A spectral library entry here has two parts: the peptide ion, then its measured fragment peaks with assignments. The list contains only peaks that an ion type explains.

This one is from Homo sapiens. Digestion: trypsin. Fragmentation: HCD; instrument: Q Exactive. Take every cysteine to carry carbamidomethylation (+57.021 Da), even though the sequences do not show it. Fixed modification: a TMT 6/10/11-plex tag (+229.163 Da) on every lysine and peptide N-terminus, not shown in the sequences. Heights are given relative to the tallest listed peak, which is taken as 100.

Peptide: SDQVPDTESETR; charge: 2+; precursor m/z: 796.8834
<pre>
175.119: 38% [y1]
230.170: 50% [intact tag]
259.141: 11% [y2-NH3]
276.166: 73% [y2]
317.202: 7% [b1]
432.230: 84% [b2]
492.241: 29% [y4]
560.287: 95% [b3]
631.359: 44% [a4]
659.356: 100% [b4]
722.332: 82% [y6]
787.876: 22% [p-H2O^2]
837.354: 7% [y7]
871.438: 25% [b6]
917.390: 9% [y8-NH3]
934.410: 67% [y8]
1161.539: 33% [y10]
1276.559: 9% [y11]
1317.596: 10% [b10]
</pre>
Conf.: 0.99

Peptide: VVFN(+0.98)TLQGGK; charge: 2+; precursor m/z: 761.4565
<pre>
120.081: 12% [immonium F]
217.082: 6% [int N(+0.98)T]
230.170: 100% [intact tag]
301.244: 22% [a1]
329.239: 43% [b1]
376.276: 43% [y1]
400.312: 6% [a2]
428.307: 28% [b2]
433.298: 11% [y2]
490.319: 27% [y3]
575.378: 8% [b3]
601.354: 5% [y4-NH3]
618.377: 15% [y4]
690.403: 30% [b4]
731.462: 8% [y5]
791.451: 11% [b5]
832.510: 19% [y6]
904.538: 8% [b6]
947.538: 8% [y7]
1032.597: 6% [b7]
1094.604: 13% [y8]
1193.671: 13% [y9]
</pre>
Conf.: 0.99